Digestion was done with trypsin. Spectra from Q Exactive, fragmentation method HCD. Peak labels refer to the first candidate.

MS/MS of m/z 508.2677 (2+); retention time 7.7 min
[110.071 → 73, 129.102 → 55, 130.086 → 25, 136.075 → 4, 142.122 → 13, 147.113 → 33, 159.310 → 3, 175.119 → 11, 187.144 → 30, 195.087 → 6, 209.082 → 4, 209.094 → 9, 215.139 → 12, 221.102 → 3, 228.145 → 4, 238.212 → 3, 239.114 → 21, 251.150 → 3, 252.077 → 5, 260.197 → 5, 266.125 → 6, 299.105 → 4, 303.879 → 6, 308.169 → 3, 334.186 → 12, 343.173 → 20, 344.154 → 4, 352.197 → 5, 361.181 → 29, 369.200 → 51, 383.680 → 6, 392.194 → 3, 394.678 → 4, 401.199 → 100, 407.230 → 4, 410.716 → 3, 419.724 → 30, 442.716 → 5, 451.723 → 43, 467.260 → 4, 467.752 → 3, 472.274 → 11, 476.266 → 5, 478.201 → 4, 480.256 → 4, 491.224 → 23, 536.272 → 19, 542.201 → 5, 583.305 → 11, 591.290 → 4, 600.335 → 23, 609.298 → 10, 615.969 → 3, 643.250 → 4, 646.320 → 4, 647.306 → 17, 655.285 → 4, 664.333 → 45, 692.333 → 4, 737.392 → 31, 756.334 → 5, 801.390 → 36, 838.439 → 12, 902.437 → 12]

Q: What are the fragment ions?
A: 147.113: y1 +K | 260.197: y2 +I | 407.230: y3 +M(ox) | 536.272: y4 +E | 664.333: y5 +Q | 801.390: y6 +H | 401.199: y6(2+) | 902.437: y7 +T | 451.723: y7(2+) | 215.139: b2 +IT | 352.197: b3 +H | 480.256: b4 +Q | 609.298: b5 +E | 756.334: b6 +M(ox) | 129.102: y1-H2O | 130.086: y1-NH3 | 472.274: y4-CH4SO | 600.335: y5-CH4SO | 646.320: y5-H2O | 647.306: y5-NH3 | 737.392: y6-CH4SO | 369.200: y6-CH4SO(2+) | 392.194: y6-H2O(2+) | 838.439: y7-CH4SO | 419.724: y7-CH4SO(2+) | 442.716: y7-H2O(2+) | 334.186: b3-H2O | 591.290: b5-H2O | 692.333: b6-CH4SO | 187.144: a2 | 476.266: p-CH4SO(2+) | 221.102: int TH-H2O | 239.114: int TH | 266.125: int HQ | 542.201: int HQEM(ox) | 110.071: imm(H)

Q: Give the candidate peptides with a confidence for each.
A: ITHQEM(ox)IK, 99%

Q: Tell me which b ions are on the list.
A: b2, b3, b4, b5 and b6.

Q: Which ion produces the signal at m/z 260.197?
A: Ion y2 is the peak at m/z 260.197: the last 2 residues (IK), charge 1+.

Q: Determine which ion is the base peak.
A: The peak at m/z 401.199 belongs to y6(2+), i.e. the last 6 residues (HQEMIK), charge 2+.

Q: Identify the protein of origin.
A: Methylthioribulose-1-phosphate dehydratase (APIP, Q96GX9), residues 135 to 142.